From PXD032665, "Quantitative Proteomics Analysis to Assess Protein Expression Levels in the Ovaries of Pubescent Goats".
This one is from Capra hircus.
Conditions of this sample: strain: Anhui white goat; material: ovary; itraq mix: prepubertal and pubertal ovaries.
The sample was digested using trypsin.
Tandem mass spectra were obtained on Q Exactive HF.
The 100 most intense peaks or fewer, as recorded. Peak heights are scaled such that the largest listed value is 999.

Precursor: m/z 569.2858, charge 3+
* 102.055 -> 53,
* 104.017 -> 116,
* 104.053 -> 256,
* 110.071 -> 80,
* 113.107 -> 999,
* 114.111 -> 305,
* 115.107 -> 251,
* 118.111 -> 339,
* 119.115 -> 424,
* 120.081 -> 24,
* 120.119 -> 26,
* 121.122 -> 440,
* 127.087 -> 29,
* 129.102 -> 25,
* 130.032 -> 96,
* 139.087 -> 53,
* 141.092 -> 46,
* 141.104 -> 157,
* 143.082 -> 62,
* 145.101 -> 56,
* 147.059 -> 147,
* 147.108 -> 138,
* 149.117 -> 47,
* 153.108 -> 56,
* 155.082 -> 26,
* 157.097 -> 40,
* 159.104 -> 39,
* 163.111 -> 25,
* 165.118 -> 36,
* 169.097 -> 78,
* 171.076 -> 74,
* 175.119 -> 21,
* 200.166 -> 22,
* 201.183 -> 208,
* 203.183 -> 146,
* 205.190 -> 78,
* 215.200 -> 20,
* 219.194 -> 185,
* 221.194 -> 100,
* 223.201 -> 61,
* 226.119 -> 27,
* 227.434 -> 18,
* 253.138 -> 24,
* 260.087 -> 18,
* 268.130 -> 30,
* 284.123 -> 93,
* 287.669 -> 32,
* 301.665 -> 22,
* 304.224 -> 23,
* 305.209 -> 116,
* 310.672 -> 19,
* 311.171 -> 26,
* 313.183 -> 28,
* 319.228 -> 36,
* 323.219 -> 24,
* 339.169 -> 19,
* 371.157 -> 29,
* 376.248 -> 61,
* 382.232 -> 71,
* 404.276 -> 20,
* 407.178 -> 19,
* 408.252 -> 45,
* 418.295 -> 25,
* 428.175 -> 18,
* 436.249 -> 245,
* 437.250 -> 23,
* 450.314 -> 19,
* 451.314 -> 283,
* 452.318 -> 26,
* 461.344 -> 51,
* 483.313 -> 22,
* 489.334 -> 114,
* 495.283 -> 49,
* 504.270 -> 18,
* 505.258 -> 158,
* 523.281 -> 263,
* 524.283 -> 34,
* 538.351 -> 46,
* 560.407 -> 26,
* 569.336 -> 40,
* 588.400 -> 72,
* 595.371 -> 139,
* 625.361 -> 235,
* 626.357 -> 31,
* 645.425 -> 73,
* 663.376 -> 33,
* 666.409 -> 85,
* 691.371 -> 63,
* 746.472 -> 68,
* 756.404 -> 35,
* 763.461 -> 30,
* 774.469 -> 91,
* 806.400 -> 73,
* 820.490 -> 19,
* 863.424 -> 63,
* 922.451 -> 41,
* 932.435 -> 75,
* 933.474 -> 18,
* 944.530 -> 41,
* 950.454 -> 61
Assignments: 451.314 (y_1 +K(itraq8)), 625.361 (y_2 +C(pam)), 313.183 (y_2++), 756.404 (y_3 +M), 436.249 (b_1 +(itraq8)-M), 523.281 (b_2 +S), 691.371 (b_4 +PA), 806.400 (b_5 +D), 863.424 (b_6 +G), 950.454 (b_7 +S), 932.435 (b_7-H2O), 408.252 (a_1), 495.283 (a_2), 663.376 (a_4), 922.451 (a_7), 260.087 (int. DGS), 284.123 (int. PAD), 371.157 (int. SPAD), 428.175 (int. PADGS), 104.053 (imm. M), 305.209 (whole tag), 113.107 (reporter), 114.111 (reporter), 115.107 (reporter), 118.111 (reporter), 119.115 (reporter), 120.119 (reporter), 121.122 (reporter), 437.250 (b_1 13C), 452.318 (y_1 13C), 524.283 (b_2 13C)
Call: (itraq8)-MSPADGSMC(pam)K(itraq8)
P(correct): 90%
PTMs: an iTRAQ 8-plex tag on the N-terminus, propionamide on C9 and an iTRAQ 8-plex tag on K10
Precursor mass error: -6.0 ppm
Intensity explained: 55%
Bonds covered: 8 of 9
Observed mass: 1704.836 Da